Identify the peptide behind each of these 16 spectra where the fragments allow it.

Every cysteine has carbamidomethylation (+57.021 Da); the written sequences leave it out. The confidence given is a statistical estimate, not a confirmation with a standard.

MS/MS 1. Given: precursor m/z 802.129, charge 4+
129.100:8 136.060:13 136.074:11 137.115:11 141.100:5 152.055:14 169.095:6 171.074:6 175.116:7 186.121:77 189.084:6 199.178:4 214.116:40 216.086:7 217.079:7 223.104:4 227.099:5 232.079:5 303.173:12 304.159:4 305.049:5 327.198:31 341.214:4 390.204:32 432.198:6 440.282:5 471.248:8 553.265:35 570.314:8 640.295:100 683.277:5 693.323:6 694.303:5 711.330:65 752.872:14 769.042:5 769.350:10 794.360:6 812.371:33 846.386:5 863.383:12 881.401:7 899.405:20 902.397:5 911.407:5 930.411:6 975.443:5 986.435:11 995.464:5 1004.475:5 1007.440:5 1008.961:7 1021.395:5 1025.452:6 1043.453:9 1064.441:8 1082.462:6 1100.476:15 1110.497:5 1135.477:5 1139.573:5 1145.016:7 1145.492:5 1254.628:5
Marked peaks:
175.116 y1 +R
303.173 y3 +AG
390.204 y4 +S
553.265 y5 +Y
640.295 y6 +S
711.330 y7 +A
812.371 y8 +T
899.405 y9 +S
986.435 y10 +S
1043.453 y11 +G
1100.476 y12 +G
214.116 b2 +NV
327.198 b3 +L
440.282 b4 +L
570.314 b10^2
1254.628 b11 +D
1110.497 b21^2
693.323 y7-H2O
694.303 y7-NH3
794.360 y8-H2O
881.401 y9-H2O
1025.452 y11-H2O
1082.462 y12-H2O
863.383 y19-H3PO4^2
1008.961 b18-H2O^2
1145.016 b22-H2O^2
186.121 a2
171.074 internal ST-H2O
189.084 internal ST
227.099 internal PE
341.214 internal LLN
136.074 imm. Y
ID: NVLLNSLQKEDKS(+79.97)PETGTAGGSSTASYSAGR
Confidence: 80%
Not ruled out: NVLLNSLQKEDKSPET(+79.97)GTAGGSSTASYSAGR (confidence 10%); NVLLNSLQKEDKSPETGT(+79.97)AGGSSTASYSAGR (confidence 5%)

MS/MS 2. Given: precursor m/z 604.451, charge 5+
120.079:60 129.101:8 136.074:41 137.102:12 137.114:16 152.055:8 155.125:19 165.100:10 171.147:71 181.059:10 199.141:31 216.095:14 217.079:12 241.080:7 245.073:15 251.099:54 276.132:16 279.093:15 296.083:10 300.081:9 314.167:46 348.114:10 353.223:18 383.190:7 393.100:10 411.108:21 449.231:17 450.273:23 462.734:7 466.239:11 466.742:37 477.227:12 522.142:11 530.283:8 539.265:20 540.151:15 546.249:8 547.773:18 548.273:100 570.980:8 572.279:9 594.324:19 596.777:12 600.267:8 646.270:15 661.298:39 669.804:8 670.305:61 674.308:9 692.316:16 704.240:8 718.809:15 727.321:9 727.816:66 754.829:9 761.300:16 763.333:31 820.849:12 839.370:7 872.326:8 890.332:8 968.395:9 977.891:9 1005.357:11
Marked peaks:
155.125 y1 +K(+8.01)
353.223 y3 +PT
450.273 y4 +P
594.324 y6 +SG
466.742 y9^2 +GR(+10.01)D
548.273 y10^2 +Y
670.305 y12^2 +ED
727.816 y13^2 +D
763.333 y14^2 +A
820.849 y15^2 +D
199.141 b2 +VV
314.167 b3 +D
477.227 b4 +Y
692.316 b6 +SQ
137.114 y1-H2O
539.265 y10-H2O^2
596.777 y11-H2O^2
661.298 y12-H2O^2
718.809 y13-H2O^2
754.829 y14-NH3^2
546.249 b5-H2O
674.308 b6-H2O
171.147 a2
449.231 a4
216.095 internal SQ
217.079 internal DE-CO
245.073 internal DE
251.099 internal YS
276.132 internal QF
279.093 internal DY
136.074 imm. Y
ID: VVDYSQFQES(+79.97)DDADEDYGR(+10.01)DSGPPTK(+8.01)
Confidence: 95%
Chemical formula: C111[13C]12H179N26[15N]6O54P; Backbone bonds with an ion: 14 of 25

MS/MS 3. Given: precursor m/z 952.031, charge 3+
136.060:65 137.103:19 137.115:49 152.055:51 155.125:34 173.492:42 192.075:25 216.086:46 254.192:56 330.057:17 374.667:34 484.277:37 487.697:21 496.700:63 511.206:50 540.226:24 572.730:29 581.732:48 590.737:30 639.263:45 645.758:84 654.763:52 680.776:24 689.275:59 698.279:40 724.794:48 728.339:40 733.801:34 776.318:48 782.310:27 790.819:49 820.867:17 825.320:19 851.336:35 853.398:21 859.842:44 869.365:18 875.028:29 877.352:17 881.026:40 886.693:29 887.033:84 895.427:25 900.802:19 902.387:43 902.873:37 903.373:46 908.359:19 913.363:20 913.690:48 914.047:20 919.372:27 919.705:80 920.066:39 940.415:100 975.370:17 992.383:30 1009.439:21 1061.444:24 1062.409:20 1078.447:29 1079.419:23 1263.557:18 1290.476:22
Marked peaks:
155.125 y1 +K(+8.01)
254.192 y2 +V
484.277 y4 +TE
728.339 y6 +ED
940.415 y8 +PD
511.206 b4
639.263 b5 +Q
776.318 b6 +H
877.352 b7 +T
992.383 b8 +D
496.700 b8^2
1079.419 b9 +S
590.737 b10^2 +T
654.763 b11^2 +Q
698.279 b12^2 +S
733.801 b13^2 +A
790.819 b14^2 +N
137.115 y1-H2O
1009.439 y9-H3PO4
1290.476 y11-H3PO4
975.370 b8-NH3
487.697 b8-H2O^2
1062.409 b9-NH3
581.732 b10-H2O^2
645.758 b11-H2O^2
689.275 b12-H2O^2
724.794 b13-H2O^2
782.310 b14-NH3^2
825.320 b15-H3PO4^2
ID: NDR(+10.01)DQHTDSTQSANS(+79.97)S(+79.97)PDEDTEVK(+8.01)
Confidence: 99%
Chemical formula: C91[13C]12H164N28[15N]6O56P2; Backbone bonds with an ion: 16 of 23

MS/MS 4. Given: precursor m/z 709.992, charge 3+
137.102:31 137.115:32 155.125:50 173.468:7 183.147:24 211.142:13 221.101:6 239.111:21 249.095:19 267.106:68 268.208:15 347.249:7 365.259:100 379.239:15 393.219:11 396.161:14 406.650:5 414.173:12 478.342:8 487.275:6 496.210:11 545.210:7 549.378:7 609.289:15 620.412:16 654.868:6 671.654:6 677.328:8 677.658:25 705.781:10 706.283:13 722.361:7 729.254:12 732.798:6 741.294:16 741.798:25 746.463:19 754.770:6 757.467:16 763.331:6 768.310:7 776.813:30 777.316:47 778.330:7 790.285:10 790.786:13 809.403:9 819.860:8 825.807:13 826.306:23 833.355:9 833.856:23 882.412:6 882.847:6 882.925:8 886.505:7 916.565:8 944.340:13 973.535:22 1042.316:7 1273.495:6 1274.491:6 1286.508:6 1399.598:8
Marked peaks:
155.125 y1 +K(+8.01)
268.208 y2 +L
365.259 y3 +P
478.342 y4 +I
549.378 y5 +A
620.412 y6 +A
757.467 y7 +H
379.239 y7^2
886.505 y8 +E
973.535 y9 +S
487.275 y9^2
267.106 b2 +HE
414.173 b3 +F
545.210 b4 +M
1042.316 b8
754.770 b12^2
790.285 b13^2 +A
825.807 b14^2 +A
137.115 y1-H2O
347.249 y3-H2O
249.095 b2-H2O
396.161 b3-H2O
729.254 b6-H3PO4
944.340 b8-H3PO4
1273.495 b11-H3PO4
705.781 b12-H3PO4^2
741.294 b13-H3PO4^2
776.813 b14-H3PO4^2
833.355 b15-H3PO4^2
239.111 a2
677.328 precursor-H3PO4^3
183.147 internal IP-CO
211.142 internal IP
393.219 internal HAAI
706.283 b12-H3PO4^2 isotope
741.798 b13-H3PO4^2 isotope
777.316 b14-H3PO4^2 isotope
790.786 b13^2 isotope
826.306 b14^2 isotope
1274.491 b11-H3PO4 isotope
ID: HEFMS(+79.97)DTNLSEHAAIPLK(+8.01)
Confidence: 75%
Not ruled out: HEFMSDT(+79.97)NLSEHAAIPLK(+8.01) (confidence 20%)

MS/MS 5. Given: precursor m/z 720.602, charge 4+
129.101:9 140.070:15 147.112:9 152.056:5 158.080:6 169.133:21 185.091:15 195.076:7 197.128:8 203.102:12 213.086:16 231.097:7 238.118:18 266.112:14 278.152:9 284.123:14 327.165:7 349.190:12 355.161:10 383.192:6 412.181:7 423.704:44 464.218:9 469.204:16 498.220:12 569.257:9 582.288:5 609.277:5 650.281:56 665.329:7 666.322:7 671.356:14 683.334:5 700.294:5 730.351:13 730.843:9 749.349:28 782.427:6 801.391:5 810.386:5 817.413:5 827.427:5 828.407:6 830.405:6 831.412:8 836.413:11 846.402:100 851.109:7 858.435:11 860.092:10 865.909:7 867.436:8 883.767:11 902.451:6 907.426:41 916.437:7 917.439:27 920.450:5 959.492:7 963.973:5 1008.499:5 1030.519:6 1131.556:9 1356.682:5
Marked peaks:
147.112 y1 +K
278.152 y2 +M
349.190 y3 +A
464.218 y4 +D
650.281 y6 +GE
749.349 y7 +V
846.402 y8 +P
423.704 y8^2
917.439 y9 +A
1030.519 y10 +L
1131.556 y11 +T
817.413 y22^3
836.413 y23^3 +G
860.092 y24^3 +A
883.767 y25^3 +A
231.097 b2 +ET
129.101 y1-H2O
920.450 y17-H3PO4^2
213.086 b2-H2O
284.123 b3-H2O
355.161 b4-H2O
412.181 b5-H2O
469.204 b6-H2O
582.288 b7-H2O
683.334 b8-H2O
865.909 b16-H2O^2
916.437 b17-H2O^2
1008.499 b19-H2O^2
203.102 a2
169.133 internal PV-CO
197.128 internal PV
327.165 internal PQT
383.192 internal PVGE
498.220 internal PVGED
569.257 internal PVGEDA
ID: ETAAGGLTLKEERS(+79.97)PQTLAPVGEDAMK
Confidence: 95%
Chemical formula: C118H200N33O46PS; Backbone bonds with an ion: 14 of 26

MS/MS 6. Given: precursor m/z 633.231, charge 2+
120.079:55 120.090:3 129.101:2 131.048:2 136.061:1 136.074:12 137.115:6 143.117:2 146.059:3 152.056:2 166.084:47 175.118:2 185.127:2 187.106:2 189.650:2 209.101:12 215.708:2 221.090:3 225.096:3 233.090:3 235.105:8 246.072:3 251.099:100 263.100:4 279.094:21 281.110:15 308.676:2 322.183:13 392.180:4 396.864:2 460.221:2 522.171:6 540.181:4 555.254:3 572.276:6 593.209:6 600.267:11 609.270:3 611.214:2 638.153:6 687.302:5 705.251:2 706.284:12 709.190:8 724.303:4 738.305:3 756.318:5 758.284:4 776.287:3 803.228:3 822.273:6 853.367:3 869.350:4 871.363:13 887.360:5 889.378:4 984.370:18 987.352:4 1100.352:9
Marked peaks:
166.084 y1 +F
281.110 y2 +D
803.228 y6
987.352 y8 +LA
279.094 b2 +DY
392.180 b3 +L
600.267 b5 +AH
687.302 b6 +S
1100.352 b9 +S(+79.97)MD
263.100 y2-H2O
705.251 y6-H3PO4
776.287 y7-H3PO4
889.378 y8-H3PO4
756.318 b7-H3PO4
887.360 b8-H3PO4
251.099 a2
572.276 a5
185.127 internal LA
209.101 internal AH
225.096 internal HS
322.183 internal LAH
120.079 imm. F
136.074 imm. Y
ID: DYLAHSS(+79.97)MDF
Confidence: 85%
Not ruled out: DYLAHS(+79.97)SMDF (confidence 10%)
Chemical formula: C52H73N12O21PS; Backbone bonds with an ion: 7 of 9

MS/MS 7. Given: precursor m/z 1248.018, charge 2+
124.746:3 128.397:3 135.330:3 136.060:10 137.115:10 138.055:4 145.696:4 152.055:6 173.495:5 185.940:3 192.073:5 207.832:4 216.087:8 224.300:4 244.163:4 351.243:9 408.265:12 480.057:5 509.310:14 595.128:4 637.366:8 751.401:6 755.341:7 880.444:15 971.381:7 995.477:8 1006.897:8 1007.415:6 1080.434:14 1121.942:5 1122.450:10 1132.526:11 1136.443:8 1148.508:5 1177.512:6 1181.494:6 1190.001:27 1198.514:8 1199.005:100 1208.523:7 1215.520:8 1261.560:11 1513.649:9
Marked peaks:
351.243 y3 +PVK(+8.01)
408.265 y4 +G
509.310 y5 +T
637.366 y7 +GA
751.401 y8 +N
880.444 y9 +E
995.477 y10 +D
1132.526 y11 +H
1261.560 y12 +E
1513.649 y14 +HD
137.115 y1-H2O
971.381 y18-H3PO4^2
1006.897 y19-H3PO4^2
1080.434 y20-H3PO4^2
755.341 b7-H3PO4
1136.443 b10-H3PO4
1121.942 b21-H3PO4^2
1199.005 precursor-H3PO4^2
1007.415 y19-H3PO4^2 isotope
1122.450 b21-H3PO4^2 isotope
ID: TK(+8.01)FAS(+79.97)DDEHDEHDENGATGPVK(+8.01)
Confidence: 99%
Chemical formula: C87[13C]12H148N25[15N]4O44P; Backbone bonds with an ion: 10 of 21

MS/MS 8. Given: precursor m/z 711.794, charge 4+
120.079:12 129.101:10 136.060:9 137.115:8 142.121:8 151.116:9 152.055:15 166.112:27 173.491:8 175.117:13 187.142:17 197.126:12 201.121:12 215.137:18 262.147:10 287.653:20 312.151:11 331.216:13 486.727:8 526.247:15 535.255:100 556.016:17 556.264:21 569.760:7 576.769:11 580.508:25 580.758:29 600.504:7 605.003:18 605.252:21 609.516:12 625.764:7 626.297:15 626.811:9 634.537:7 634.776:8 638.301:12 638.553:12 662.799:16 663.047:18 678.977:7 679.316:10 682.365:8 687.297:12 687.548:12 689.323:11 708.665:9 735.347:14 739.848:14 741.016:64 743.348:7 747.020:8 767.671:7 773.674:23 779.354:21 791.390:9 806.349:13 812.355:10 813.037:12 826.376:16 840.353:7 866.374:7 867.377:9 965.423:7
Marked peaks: nothing assigned
ID: none found

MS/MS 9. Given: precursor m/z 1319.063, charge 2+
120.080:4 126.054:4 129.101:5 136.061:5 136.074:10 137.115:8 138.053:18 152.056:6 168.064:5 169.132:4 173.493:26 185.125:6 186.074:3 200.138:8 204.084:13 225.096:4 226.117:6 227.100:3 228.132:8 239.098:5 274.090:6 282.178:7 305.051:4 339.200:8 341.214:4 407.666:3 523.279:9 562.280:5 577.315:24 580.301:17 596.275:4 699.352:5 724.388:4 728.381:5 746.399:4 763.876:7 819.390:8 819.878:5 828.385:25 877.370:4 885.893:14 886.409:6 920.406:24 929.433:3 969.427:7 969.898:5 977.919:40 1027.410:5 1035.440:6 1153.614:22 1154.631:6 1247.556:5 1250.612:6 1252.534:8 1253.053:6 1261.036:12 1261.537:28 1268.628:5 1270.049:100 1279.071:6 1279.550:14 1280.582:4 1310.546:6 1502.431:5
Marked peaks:
185.125 y1 +R(+10.01)
282.178 y2 +P
339.200 y3 +G
523.279 y5 +PS
580.301 y6 +G
746.399 y7 +R(+10.01)
1153.614 y10 +FFL
1268.628 y11 +D
699.352 y12^2 +E
763.876 y13^2 +E
828.385 y14^2 +E
885.893 y15^2 +D
969.427 y16^2 +S(+79.97)
228.132 b2 +NL
341.214 b3 +L
562.280 y6-H2O
728.381 y7-H2O
1250.612 y11-H2O
819.390 y14-H2O^2
819.878 y14-NH3^2
877.370 y15-NH3^2
920.406 y16-H3PO4^2
977.919 y17-H3PO4^2
1035.440 y18-H3PO4^2
1253.053 y21-H2O^2
200.138 a2
1270.049 precursor-H3PO4^2
1310.546 precursor-NH3^2
120.080 imm. F
886.409 y15^2 isotope
1154.631 y10 isotope
ID: NLLEDDS(+79.97)DEEEDFFLR(+10.01)GPSGPR(+10.01)
Confidence: 99%
Chemical formula: C96[13C]12H162N21[15N]8O45P; Backbone bonds with an ion: 15 of 21

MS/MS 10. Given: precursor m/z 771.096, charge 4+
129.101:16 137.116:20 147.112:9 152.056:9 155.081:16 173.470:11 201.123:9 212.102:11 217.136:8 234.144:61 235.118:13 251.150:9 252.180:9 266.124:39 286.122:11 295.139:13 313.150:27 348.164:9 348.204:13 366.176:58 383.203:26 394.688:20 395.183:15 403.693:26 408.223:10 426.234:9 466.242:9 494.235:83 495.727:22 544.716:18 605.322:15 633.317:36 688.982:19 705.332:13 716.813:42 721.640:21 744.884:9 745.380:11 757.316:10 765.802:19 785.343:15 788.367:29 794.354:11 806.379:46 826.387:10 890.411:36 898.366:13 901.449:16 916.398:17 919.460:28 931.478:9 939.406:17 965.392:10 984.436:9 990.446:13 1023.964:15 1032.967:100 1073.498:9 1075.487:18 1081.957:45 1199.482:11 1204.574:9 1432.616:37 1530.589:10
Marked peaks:
147.112 y1 +K
234.144 y2 +S
544.716 y9^2
1530.589 y13
765.802 y13^2
939.406 y16^2 +PLH
1081.957 y19^2 +PGM
721.640 y19^3
366.176 b3 +DLH
494.235 b4 +Q
705.332 b6 +PN
806.379 b7 +T
403.693 b7^2
919.460 b8 +I
1204.574 b11 +PGM
129.101 y1-H2O
990.446 y9-H3PO4
495.727 y9-H3PO4^2
1432.616 y13-H3PO4
716.813 y13-H3PO4^2
785.343 y14-H3PO4^2
890.411 y16-H3PO4^2
984.436 y18-H3PO4^2
1032.967 y19-H3PO4^2
348.164 b3-H2O
788.367 b7-H2O
394.688 b7-H2O^2
395.183 b7-NH3^2
901.449 b8-H2O
201.123 a2
466.242 a4
155.081 internal PG
212.102 internal PN
235.118 internal HP
251.150 internal LH
266.124 internal HQ
286.122 internal PGM
295.139 internal PNT-H2O
313.150 internal PNT
348.204 internal PLH
426.234 internal PNTI
633.317 internal PGMPLH
ID: DLHQPNTIPGMPLHPETDSRAS(+79.97)EEDSK
Confidence: 55%
Not ruled out: DLHQPNTIPGMPLHPETDS(+79.97)RASEEDSK (confidence 40%)

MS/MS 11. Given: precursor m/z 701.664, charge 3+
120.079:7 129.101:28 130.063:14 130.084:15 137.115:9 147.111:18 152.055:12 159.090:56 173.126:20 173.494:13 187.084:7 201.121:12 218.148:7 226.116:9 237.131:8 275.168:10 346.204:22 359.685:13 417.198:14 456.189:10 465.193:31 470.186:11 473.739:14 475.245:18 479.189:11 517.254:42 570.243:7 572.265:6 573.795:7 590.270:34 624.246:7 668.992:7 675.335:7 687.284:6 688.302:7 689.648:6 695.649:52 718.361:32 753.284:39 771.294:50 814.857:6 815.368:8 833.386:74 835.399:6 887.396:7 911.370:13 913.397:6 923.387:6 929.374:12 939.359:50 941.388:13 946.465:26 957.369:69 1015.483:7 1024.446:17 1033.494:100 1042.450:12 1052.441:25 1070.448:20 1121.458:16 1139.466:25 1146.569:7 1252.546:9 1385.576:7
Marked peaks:
147.111 y1 +K
218.148 y2 +A
275.168 y3 +G
346.204 y4 +A
475.245 y5 +E
590.270 y6 +D
718.361 y7 +K
359.685 y7^2
833.386 y8 +D
417.198 y8^2
946.465 y9 +I
473.739 y9^2
1033.494 y10 +S
517.254 y10^2
1146.569 y11 +I
573.795 y11^2
771.294 b5
957.369 b6 +W
479.189 b6^2
1070.448 b7 +I
1385.576 b10 +SID
814.857 b12^2 +KD
129.101 y1-H2O
130.084 y1-NH3
201.121 y2-NH3
572.265 y6-H2O
815.368 y8-H2O
1015.483 y10-H2O
624.246 b4-H2O
753.284 b5-H2O
939.359 b6-H2O
470.186 b6-H2O^2
1052.441 b7-H2O
1139.466 b8-H2O
570.243 b8-H2O^2
1252.546 b9-H2O
929.374 a6
1042.450 a7
668.992 precursor-H3PO4^3
695.649 precursor-H2O^3
159.090 imm. W
ID: ERLY(+79.97)EWISIDKDEAGAK
Confidence: 99%
Chemical formula: C90H140N23O33P; Backbone bonds with an ion: 12 of 16

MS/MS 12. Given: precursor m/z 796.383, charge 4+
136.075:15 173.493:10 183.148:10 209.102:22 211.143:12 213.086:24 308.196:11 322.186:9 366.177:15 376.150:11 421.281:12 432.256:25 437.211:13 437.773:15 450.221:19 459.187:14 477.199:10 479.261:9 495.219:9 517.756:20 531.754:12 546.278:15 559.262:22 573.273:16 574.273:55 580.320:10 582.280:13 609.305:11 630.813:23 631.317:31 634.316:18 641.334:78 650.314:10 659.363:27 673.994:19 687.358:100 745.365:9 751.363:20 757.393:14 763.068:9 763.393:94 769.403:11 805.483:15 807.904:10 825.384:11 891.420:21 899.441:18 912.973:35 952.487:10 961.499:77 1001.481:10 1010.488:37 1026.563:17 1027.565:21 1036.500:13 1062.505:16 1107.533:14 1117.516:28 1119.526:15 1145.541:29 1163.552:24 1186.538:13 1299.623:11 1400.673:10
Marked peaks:
432.256 y3 +ERK
634.316 y5 +SD
891.420 y7 +QE
1117.516 y9 +PE
559.262 y9^2
1010.488 y17^2
673.994 y17^3
209.102 b2 +AH
322.186 b3 +L
437.211 b4 +D
574.273 b5 +H
687.358 b6 +I
899.441 b8 +PD
450.221 b8^2
1062.505 b9 +Y
531.754 b9^2
1163.552 b10 +T
582.280 b10^2
630.813 b11^2 +P
1186.538 y10-H3PO4
1299.623 y11-H3PO4
650.314 y11-H3PO4^2
1400.673 y12-H3PO4
751.363 y13-H3PO4^2
807.904 y14-H3PO4^2
912.973 y16-H3PO4^2
961.499 y17-H3PO4^2
1001.481 y17-H2O^2
1145.541 b10-H2O
573.273 b10-H2O^2
546.278 a5
659.363 a6
183.148 internal IP-CO
211.143 internal IP
213.086 internal PD
308.196 internal PPL
366.177 internal HLD
376.150 internal PDY
421.281 internal PPLL
477.199 internal PDYT
479.261 internal LDHI
136.075 imm. Y
631.317 b11^2 isotope
ID: AHLDHIPDYTPPLLTTIS(+79.97)PEQESDERK
Confidence: 99%
Chemical formula: C136H213N36O50P; Backbone bonds with an ion: 13 of 26

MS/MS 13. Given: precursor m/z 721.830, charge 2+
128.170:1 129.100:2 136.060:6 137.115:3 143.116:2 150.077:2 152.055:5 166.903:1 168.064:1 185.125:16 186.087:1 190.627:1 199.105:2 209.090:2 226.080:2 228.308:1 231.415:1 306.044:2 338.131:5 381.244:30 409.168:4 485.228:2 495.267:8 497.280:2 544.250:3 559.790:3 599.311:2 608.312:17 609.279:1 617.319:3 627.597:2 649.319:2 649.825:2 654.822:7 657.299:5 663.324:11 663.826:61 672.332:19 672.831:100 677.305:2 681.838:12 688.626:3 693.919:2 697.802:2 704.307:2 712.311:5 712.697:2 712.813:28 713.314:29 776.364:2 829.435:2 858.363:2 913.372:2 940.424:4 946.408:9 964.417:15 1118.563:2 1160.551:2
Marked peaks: nothing assigned
ID: unknown

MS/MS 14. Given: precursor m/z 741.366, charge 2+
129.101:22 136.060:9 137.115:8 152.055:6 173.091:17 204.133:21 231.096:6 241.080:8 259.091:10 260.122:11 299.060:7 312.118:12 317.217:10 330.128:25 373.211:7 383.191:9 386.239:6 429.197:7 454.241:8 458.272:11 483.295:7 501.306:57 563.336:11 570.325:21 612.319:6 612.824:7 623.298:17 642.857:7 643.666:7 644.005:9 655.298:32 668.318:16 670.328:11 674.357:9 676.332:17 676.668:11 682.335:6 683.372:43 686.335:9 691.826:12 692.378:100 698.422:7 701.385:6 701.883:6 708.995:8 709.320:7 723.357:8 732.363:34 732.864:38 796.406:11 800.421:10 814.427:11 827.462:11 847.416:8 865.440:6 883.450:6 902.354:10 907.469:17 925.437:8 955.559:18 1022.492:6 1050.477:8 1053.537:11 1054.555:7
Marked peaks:
204.133 y2 +GK
317.217 y3 +L
501.306 y5 +PS
796.406 y7 +KS(+79.97)
925.437 y8 +E
1053.537 y9 +K
612.319 y11^2 +AV
259.091 b2 +EE
330.128 b3 +A
429.197 b4 +V
686.335 b6 +KE
814.427 b7 +K
129.101 y1-H2O
386.239 y4-H2O
483.295 y5-H2O
570.325 y6-H3PO4
698.422 y7-H3PO4
827.462 y8-H3PO4
955.559 y9-H3PO4
563.336 y11-H3PO4^2
241.080 b2-H2O
312.118 b3-H2O
883.450 b8-H3PO4
231.096 a2
692.378 precursor-H3PO4^2
732.363 precursor-H2O^2
732.864 precursor-NH3^2
612.824 y11^2 isotope
1054.555 y9 isotope
ID: EEAVKEKS(+79.97)PSLGK
Confidence: 85%
Not ruled out: EEAVKEKSPS(+79.97)LGK (confidence 10%)
Chemical formula: C60H105N16O25P; Backbone bonds with an ion: 9 of 12

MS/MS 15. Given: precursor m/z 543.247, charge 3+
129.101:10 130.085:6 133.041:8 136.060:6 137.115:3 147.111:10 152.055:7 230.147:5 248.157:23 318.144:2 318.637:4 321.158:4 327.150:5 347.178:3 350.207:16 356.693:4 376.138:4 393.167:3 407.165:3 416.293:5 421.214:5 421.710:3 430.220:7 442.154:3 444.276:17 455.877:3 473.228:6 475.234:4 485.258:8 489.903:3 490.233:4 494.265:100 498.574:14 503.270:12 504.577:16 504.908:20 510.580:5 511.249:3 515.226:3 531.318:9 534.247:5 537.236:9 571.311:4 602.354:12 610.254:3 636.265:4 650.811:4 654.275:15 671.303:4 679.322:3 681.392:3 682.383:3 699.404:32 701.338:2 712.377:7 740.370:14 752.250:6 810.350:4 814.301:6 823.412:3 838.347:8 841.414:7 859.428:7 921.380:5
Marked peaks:
147.111 y1 +K
416.293 y3 +RL
531.318 y4 +D
602.354 y5 +A
699.404 y6 +P
350.207 y6^2
859.428 y7 +C
430.220 y7^2
129.101 y1-H2O
130.085 y1-NH3
681.392 y6-H2O
682.383 y6-NH3
421.214 y7-H2O^2
421.710 y7-NH3^2
650.811 y11-H3PO4^2
701.338 y12-H3PO4^2
671.303 b6-H3PO4
752.250 b6-NH3
376.138 b6-H2O^2
510.580 precursor-H3PO4^3
537.236 precursor-H2O^3
133.041 imm. C(cam)
ID: QTS(+79.97)RTDCPADRLK
Confidence: 60%
Not ruled out: QTSRT(+79.97)DCPADRLK (confidence 30%); QT(+79.97)SRTDCPADRLK (confidence 5%)

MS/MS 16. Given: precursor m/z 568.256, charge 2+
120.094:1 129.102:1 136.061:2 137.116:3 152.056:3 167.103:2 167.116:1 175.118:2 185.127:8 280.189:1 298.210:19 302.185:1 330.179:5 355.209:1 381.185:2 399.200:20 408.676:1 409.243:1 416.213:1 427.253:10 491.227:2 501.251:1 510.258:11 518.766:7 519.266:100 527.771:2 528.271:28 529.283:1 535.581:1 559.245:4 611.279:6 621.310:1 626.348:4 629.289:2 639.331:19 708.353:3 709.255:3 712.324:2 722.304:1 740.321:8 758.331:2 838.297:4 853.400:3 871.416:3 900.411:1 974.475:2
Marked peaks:
185.127 y1 +R(+10.01)
298.210 y2 +L
427.253 y3 +E
639.331 y5 +PD
330.179 b2 +R(+10.01)Y
709.255 b5 +S(+79.97)PD
838.297 b6 +E
167.116 y1-H2O
409.243 y3-H2O
708.353 y6-H3PO4
871.416 y7-H3PO4
399.200 b3-H3PO4
611.279 b5-H3PO4
740.321 b6-H3PO4
853.400 b7-H3PO4
302.185 a2
519.266 precursor-H3PO4^2
559.245 precursor-H2O^2
ID: R(+10.01)YS(+79.97)PDELR(+10.01)
Confidence: 99%
Chemical formula: C32[13C]12H71N6[15N]8O18P; Backbone bonds with an ion: 5 of 7

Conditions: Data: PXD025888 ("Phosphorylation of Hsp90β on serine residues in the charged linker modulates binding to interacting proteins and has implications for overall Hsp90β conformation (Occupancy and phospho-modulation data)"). The analysed material came from Homo sapiens. Spectra were acquired on Orbitrap Fusion.